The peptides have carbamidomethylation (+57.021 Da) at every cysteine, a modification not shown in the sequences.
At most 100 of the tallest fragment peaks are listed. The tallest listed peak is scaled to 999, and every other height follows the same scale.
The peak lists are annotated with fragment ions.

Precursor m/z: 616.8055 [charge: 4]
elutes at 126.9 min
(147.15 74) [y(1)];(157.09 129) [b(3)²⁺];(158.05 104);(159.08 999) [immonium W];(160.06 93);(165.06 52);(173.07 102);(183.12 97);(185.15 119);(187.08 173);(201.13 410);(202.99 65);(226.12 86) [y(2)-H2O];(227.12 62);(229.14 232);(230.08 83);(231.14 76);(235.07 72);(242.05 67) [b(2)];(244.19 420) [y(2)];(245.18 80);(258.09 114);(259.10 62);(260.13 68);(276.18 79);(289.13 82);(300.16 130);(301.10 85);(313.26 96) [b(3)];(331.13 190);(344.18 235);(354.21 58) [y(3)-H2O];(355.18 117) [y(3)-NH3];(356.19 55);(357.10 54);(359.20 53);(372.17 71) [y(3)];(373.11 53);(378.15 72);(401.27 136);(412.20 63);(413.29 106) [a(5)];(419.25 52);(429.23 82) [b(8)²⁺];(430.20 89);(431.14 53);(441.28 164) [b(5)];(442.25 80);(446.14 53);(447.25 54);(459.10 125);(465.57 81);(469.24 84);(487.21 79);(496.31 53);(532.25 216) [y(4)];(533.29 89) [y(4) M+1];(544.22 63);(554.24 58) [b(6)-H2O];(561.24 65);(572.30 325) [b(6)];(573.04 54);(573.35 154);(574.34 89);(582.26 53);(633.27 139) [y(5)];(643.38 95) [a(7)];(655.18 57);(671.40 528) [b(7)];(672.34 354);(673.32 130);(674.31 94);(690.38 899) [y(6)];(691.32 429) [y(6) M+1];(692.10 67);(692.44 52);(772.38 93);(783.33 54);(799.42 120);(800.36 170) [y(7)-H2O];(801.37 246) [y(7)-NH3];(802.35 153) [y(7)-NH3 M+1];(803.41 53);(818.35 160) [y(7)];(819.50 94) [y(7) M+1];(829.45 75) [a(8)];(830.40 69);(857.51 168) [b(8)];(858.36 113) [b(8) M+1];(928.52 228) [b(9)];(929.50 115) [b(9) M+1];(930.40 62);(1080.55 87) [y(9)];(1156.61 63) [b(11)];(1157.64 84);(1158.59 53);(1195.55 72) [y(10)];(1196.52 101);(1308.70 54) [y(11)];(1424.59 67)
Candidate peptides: {"KLAGAMVWALDLDDFQGTCQPK": "99%"}
Modified residues: only the fixed ones; Elemental formula: C109H170N28O33S2; Mass error: +0.1 ppm; Cleavages seen: 17 of 21; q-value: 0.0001; Organism: Mus musculus; Observed mass: 2463.193 Da; Residues the ladder does not order: K1-L2, G4-A5, L10-D11, D14-F15

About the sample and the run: Taxonomy: Mus musculus. Cleaved with trypsin. Fragment tolerance: 0.5 m/z.